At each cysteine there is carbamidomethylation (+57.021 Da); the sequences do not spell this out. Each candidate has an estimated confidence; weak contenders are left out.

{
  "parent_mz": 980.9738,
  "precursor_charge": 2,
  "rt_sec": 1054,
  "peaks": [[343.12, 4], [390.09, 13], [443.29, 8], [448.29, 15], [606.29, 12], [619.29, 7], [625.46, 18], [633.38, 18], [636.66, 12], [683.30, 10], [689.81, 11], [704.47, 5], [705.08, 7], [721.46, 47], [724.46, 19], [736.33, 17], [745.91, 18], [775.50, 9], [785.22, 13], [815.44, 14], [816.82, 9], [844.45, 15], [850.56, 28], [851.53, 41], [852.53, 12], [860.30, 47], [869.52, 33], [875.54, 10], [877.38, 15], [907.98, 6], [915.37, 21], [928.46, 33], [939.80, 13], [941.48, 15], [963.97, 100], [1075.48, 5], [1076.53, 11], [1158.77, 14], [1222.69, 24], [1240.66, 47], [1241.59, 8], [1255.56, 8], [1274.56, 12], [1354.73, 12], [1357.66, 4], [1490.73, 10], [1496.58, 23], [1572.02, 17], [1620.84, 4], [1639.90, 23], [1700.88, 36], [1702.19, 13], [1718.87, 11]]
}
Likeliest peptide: NKVEHIENQYTSQENK, 99%
Mods: none
Elemental formula: C82H129N25O31
Theoretical neutral mass: 1959.9286 Da
Mass error: +2.3 ppm
Intensity explained: 36%
Bond coverage: 8 of 15
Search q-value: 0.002
Protein match: Cell-division initiation protein (divIC, A0A0H3K6E6)
Protein positions: 3-18
Taxon: Staphylococcus aureus
Observed mass: 1959.933 Da
Order not fixed by the main ion series: N1-K2, V3-E4, H5-I6, N8-Q9, T11-E14
Fragment matches: y7 = 869.52, y10 = 1240.66, y12 = 1490.73, y12^2+ = 745.91, y14 = 1718.87, y14^2+ = 860.30, b6 = 721.46, b7 = 850.56, b10 = 1255.56, b14 = 1700.88, b15^2+ = 907.98, y10-H2O = 1222.69, b6-NH3 = 704.47, b9-NH3 = 1075.48, a4 = 443.29, y10 M+1 = 1241.59

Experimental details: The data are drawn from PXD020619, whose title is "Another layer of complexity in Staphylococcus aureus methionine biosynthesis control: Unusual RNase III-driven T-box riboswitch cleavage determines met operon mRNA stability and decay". Sample from Staphylococcus aureus subsp. aureus str. Newman. Experimental condition: strain: Newman; material: cells; medium: chemically defined medium without methionine; treatment: methionine addition after methionine deprivation; dose: 10 mM methionine; time: 60 min after methionine addition; method: Orbitrap Elite, label-free. The protein sample was treated with trypsin for digestion. Fragmentation technique: CID. MS2 resolution: low (0.5 m/z tolerance).